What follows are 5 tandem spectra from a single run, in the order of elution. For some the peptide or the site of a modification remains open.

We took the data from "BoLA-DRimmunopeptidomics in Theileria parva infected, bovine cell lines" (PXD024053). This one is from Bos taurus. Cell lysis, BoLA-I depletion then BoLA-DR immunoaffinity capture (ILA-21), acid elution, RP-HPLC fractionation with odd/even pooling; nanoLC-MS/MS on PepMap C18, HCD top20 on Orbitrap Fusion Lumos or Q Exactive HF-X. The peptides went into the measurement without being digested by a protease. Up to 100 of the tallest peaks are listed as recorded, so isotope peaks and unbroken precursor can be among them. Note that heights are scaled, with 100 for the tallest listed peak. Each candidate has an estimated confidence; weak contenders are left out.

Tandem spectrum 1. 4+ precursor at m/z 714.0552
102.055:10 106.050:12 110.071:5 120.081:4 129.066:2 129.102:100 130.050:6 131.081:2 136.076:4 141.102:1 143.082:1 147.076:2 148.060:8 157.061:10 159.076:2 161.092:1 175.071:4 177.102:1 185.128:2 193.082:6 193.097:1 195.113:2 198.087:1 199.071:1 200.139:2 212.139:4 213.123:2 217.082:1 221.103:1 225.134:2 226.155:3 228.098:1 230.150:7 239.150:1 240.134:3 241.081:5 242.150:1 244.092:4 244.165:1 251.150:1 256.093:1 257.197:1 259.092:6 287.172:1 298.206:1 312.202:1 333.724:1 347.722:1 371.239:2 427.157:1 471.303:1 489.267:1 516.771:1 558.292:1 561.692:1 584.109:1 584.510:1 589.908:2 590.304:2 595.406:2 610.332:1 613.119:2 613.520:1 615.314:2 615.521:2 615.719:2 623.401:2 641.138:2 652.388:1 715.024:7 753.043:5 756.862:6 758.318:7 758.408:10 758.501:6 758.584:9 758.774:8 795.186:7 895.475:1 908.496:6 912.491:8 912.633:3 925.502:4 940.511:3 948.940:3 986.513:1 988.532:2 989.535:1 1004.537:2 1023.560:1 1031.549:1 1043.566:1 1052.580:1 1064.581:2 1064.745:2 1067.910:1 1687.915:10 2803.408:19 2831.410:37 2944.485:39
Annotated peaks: -
Possible peptides: no confident match
Neutral mass: 2852.192 Da

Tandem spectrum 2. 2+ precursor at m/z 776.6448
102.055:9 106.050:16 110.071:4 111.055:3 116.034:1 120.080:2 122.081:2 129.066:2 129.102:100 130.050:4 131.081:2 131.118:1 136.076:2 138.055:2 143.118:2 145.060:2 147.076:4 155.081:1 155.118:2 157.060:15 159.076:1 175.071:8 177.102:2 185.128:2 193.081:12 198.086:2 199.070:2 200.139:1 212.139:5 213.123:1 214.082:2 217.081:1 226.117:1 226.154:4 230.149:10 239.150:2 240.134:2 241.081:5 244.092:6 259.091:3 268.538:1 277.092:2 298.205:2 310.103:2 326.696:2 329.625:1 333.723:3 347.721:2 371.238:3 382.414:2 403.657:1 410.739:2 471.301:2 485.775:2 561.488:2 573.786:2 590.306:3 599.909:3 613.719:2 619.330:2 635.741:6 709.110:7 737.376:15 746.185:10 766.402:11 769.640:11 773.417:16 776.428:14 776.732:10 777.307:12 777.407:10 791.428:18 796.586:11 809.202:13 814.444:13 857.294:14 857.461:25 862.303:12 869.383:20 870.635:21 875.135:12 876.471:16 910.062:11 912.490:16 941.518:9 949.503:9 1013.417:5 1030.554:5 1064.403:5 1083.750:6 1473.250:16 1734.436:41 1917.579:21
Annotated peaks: -
Possible peptides: unassigned
Neutral mass: 1551.275 Da

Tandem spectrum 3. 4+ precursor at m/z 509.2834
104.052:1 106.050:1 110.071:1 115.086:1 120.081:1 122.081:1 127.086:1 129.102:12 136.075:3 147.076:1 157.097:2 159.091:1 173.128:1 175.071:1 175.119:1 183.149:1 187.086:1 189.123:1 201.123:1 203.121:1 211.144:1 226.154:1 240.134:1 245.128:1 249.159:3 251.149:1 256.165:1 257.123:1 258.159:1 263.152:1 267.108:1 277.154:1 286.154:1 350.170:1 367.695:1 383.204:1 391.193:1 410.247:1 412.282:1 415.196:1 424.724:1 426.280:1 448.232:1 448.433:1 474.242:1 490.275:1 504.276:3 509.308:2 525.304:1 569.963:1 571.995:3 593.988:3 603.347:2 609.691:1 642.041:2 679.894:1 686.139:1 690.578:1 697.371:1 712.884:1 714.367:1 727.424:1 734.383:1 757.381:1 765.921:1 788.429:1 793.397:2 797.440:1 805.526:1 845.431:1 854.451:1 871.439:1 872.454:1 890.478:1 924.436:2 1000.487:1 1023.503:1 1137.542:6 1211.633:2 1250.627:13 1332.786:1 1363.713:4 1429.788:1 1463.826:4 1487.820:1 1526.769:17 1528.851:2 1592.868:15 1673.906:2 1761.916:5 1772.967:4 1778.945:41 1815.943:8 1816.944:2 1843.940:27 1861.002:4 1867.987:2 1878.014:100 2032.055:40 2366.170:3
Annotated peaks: [(106.05, "y(1)"), (350.17, "y(3)"), (1332.79, "y(10)"), (1463.83, "y(11)"), (1592.87, "y(12)"), (1778.95, "y(13)"), (1878.01, "y(14)"), (157.10, "b(2)"), (256.17, "b(3)"), (788.43, "y(12)-NH3++"), (1761.92, "y(13)-NH3"), (1861.00, "y(14)-NH3"), (129.10, "a(2)"), (226.15, "int KP"), (245.13, "int PF"), (258.16, "int VW-CO"), (286.15, "int VW"), (415.20, "int VWE"), (104.05, "immonium M"), (120.08, "immonium F"), (159.09, "immonium W")]
Possible peptides: {"GVVWEMKRKQKWKPFS": "90%"}
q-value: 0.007
Protein's organism: Bos taurus
Neutral mass: 2033.104 Da

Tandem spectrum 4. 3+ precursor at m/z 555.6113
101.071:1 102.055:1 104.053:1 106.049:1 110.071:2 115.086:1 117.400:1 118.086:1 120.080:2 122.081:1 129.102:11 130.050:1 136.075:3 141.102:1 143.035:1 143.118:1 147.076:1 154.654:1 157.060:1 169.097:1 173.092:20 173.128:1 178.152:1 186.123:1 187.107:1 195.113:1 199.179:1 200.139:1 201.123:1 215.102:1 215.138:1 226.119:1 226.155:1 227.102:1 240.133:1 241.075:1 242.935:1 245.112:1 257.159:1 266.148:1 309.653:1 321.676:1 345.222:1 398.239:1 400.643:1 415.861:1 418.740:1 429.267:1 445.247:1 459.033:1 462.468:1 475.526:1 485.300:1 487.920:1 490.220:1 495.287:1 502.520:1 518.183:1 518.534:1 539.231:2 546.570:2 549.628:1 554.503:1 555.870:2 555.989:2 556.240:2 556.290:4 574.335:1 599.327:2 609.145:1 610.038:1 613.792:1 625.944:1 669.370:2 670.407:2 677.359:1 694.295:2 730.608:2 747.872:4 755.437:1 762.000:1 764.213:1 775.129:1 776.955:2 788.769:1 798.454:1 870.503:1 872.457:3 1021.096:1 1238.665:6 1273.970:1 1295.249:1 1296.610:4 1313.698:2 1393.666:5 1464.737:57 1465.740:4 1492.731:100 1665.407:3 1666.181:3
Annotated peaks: [(173.09, "y(2)"), (872.46, "y(8)"), (694.30, "b(6)"), (1296.61, "b(11)"), (1393.67, "b(12)"), (1492.73, "b(13)"), (101.07, "a(2)"), (1464.74, "a(13)"), (141.10, "int AP-CO"), (169.10, "int AP"), (102.06, "immonium E"), (104.05, "immonium M"), (120.08, "immonium F"), (136.08, "immonium Y"), (1465.74, "a(13) iso1")]
Possible peptides: {"AGRDYMVFERAPVPG": "90%"}
Neutral mass: 1663.812 Da

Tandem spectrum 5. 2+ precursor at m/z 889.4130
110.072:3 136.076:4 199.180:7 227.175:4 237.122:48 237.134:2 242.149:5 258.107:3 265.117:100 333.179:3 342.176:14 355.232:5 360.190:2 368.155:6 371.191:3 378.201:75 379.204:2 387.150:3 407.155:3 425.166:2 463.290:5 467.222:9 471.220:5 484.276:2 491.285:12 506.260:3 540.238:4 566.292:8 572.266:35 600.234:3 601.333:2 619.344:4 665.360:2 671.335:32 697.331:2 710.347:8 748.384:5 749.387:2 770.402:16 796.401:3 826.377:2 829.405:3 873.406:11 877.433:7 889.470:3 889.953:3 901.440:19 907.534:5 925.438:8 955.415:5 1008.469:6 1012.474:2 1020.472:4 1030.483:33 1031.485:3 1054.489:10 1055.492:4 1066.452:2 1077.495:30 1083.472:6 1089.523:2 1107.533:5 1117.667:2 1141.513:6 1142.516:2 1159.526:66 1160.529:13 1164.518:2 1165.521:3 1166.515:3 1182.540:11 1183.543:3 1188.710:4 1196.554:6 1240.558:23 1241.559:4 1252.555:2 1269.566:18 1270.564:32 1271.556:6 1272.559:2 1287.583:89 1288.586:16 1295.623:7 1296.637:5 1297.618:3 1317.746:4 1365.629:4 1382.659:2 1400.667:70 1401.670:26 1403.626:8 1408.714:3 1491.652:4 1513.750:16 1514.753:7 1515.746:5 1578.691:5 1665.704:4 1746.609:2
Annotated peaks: [(540.24, "y(4)"), (710.35, "y(6)"), (873.41, "y(7)"), (1020.47, "y(8)"), (1077.50, "y(9)"), (1240.56, "y(10)"), (1403.63, "y(11)"), (136.08, "immonium Y"), (1241.56, "y(10) iso1")]
Possible peptides: {"ISSSYYGFYGISYRD": "90%"}
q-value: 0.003
Protein's organism: Bos taurus
Neutral mass: 1776.811 Da
Apparently also in the isolation window: TYIIQEEMVVTEHVS, 2+, precursor 889.44. Ions: b(2) 265.12, y(3) 342.18, b(3) 378.20, y(4) 471.22, b(4) 491.29, y(5) 572.27, b(5) 619.34, y(6) 671.34, b(6) 748.38, y(7) 770.40, y(8) 901.44, b(8) 1008.47, y(9) 1030.48, b(9) 1107.53, y(10) 1159.53, y(11) 1287.58, y(12) 1400.67, y(13) 1513.75